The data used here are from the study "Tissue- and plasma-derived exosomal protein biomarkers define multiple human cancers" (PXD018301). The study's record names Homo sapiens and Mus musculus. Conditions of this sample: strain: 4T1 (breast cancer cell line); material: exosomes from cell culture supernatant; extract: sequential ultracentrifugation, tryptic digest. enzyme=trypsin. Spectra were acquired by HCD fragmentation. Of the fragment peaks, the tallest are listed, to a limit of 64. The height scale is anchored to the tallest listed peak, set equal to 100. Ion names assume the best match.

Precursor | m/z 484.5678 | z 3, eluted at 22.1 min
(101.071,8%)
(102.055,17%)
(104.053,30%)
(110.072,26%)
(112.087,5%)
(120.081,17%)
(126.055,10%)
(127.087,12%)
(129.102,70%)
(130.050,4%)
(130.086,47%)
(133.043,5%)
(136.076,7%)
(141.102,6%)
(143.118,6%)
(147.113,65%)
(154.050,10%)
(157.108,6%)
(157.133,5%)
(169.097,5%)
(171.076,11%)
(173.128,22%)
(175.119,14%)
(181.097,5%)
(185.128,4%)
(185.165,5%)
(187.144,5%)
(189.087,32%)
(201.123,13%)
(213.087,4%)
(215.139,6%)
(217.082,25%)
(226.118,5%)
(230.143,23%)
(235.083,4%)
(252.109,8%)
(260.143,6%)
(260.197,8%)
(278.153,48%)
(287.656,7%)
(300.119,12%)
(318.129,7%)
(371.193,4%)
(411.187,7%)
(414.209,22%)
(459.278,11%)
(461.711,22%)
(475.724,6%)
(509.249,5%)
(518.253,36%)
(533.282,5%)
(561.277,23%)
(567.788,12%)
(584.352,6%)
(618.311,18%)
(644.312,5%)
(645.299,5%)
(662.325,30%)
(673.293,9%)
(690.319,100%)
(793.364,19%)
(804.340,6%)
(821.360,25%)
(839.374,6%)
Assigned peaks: y1+ 175.119; y4+ 459.278; y4++ 230.143; y5++ 287.656; y7+ 821.360; y7++ 411.187; y8++ 461.711; y9++ 518.253; y10++ 567.788; y11++ 618.311; b2+ 217.082; b3+ 318.129; y1-H2O+ 157.108; y6-NH3+ 644.312; y7-NH3+ 804.340; y9-H2O++ 509.249; b3-H2O+ 300.119; a2+ 189.087; immonium E 102.055; immonium R-NH3 112.087; immonium C(cam) 133.043
Top hit: SETVLTC[Carbamidomethyl]SN[Deamidated]GRAR
Posterior probability: 0.99
Modified residues: carbamidomethylation on C7 and deamidation on N9
Molecular formula: C56H98N20O23S
Error: -1.3 ppm
Matched intensity: 29%
Protein match: Integrin alpha-3 (Itga3, Q62470)
Location: 900-912
Neutral mass: 1450.682 Da